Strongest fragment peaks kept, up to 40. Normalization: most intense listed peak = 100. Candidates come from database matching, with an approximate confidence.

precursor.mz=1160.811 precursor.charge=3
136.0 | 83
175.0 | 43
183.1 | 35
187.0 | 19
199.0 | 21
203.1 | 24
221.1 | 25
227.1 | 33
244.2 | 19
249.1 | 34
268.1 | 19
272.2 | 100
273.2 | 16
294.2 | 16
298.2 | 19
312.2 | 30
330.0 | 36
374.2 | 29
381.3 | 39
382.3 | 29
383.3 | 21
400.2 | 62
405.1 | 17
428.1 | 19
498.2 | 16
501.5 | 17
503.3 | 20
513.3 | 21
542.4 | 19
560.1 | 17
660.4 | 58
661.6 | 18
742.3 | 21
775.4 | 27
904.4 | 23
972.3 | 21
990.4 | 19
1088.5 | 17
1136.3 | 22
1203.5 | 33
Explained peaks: -
Sequence: unknown
Precursor neutral mass: 3479.411 Da

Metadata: The sample derives from Mus musculus. Acquired on Orbitrap Fusion Lumos. The fragment scans are low resolution (about ±0.5 m/z).